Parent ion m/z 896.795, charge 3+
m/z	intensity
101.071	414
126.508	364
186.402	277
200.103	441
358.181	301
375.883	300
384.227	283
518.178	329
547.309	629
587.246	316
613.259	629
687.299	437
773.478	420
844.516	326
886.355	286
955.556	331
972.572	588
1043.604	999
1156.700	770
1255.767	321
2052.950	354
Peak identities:
y5+ 547.309
y7+ +II 773.478
y8+ +A 844.516
y9+ +Q 972.572
y10+ +A 1043.604
y11+ +L 1156.700
y12+ +V 1255.767
b6+ 587.246
y9-NH3+ 955.556
int(QA) 200.103
int(LAQA) 384.227
imm Q 101.071
Shortlist: {"ASQANDAAGDGTTTATVLAQAIITEGLK": "strong"}
Modified residues: none | Calculated mass: 2687.3614 Da | Explained intensity: 64% | Backbone bonds with an ion: 8 of 27 | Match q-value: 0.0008 | Protein match: Chaperonin GroEL (groL, A0ABD4KMS5) | Measured neutral mass: 2687.363 Da | Order not fixed by the main ion series: A1-D6, A7-T16, T24-K28

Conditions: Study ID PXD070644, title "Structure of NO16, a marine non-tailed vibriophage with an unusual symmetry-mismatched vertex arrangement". Organisms in this study: Vibrio anguillarum and Elsinorevirus NO16. Conditions of this sample: material: SDS-PAGE gel band (60 kDa) of purified phage preparation; extract: in-gel trypsin digestion. Enzymatic digestion was performed using trypsin. Tandem mass spectra were obtained on Orbitrap Exploris 240 by means of HCD fragmentation.